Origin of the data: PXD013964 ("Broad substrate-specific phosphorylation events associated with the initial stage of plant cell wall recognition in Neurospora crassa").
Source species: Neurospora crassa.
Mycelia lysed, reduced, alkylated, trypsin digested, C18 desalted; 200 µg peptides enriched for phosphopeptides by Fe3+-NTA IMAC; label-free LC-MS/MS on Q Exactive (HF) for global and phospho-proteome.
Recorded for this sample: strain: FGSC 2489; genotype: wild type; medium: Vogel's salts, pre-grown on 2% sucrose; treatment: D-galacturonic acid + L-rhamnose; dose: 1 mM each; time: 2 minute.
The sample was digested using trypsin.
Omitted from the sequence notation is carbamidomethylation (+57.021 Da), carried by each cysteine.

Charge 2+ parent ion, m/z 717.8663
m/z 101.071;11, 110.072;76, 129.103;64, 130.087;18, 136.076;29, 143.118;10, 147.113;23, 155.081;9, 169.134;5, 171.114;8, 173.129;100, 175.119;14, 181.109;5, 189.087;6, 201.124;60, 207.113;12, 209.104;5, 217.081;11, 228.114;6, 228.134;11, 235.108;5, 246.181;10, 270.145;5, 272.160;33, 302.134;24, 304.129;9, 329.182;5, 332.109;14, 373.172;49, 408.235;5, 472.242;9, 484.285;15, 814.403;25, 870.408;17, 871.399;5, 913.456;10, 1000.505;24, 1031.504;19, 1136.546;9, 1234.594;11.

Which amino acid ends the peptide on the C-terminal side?
Lysine, symbol K.

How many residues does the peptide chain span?
Length: 13 residues.

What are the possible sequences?
TVAYSVSQDHTVK [99%]

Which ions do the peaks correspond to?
[(101.071, "Q immonium"), (110.072, "H immonium"), (129.103, "y1-H2O"), (130.087, "y1-NH3"), (136.076, "Y immonium"), (143.118, "internal VA-CO"), (147.113, "y1"), (171.114, "internal VA"), (173.129, "a2"), (201.124, "b2"), (207.113, "internal AY-CO"), (235.108, "internal AY"), (246.181, "y2"), (272.160, "b3"), (484.285, "y4"), (814.403, "y7"), (913.456, "y8"), (1000.505, "y9"), (1234.594, "y11")]